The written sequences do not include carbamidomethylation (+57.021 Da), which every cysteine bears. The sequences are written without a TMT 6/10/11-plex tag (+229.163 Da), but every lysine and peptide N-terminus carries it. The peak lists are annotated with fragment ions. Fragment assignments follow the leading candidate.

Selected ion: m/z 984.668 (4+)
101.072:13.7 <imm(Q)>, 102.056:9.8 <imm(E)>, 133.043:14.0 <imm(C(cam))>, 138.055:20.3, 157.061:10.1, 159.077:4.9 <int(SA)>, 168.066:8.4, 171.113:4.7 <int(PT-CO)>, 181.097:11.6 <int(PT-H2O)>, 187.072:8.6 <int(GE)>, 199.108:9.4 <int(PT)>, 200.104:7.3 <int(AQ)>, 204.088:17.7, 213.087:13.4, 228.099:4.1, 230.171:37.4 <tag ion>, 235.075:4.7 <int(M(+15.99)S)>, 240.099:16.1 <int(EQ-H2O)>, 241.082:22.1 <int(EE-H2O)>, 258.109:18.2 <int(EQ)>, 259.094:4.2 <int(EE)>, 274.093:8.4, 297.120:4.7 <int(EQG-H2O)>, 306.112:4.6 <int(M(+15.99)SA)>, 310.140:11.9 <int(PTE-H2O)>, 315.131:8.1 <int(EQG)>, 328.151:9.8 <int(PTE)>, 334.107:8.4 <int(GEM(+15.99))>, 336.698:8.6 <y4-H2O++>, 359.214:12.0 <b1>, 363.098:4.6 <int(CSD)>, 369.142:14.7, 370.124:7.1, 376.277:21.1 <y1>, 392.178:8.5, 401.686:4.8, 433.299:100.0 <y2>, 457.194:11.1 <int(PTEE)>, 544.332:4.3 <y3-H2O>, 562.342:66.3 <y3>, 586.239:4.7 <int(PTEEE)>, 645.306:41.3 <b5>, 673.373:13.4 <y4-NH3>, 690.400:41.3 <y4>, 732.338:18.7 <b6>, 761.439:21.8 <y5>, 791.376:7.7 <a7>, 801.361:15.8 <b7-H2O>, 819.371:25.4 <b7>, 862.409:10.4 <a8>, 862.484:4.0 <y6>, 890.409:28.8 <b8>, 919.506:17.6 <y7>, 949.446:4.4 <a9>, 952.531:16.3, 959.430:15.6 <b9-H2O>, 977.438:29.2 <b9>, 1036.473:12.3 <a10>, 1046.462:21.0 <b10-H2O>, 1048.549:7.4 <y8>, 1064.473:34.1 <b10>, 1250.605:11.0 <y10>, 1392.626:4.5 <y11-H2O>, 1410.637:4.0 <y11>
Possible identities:
* EGGGDSSASSPTEEEQEQGEM(+15.99)SACSDEGTAQEGK (98%)
Molecular formula: C147[13C]8H245N41[15N]2O72S2 | Bond coverage: 17 of 33 | Stretches of unproven order: G2-D5, P11-A23, S25-D26

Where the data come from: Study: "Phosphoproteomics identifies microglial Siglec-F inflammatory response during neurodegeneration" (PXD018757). organism=Mus musculus. The sample: method: TMT labelled, phosphopeptide enrichment, LC-MS/MS. Digest: trypsin. Ions fragmented via HCD.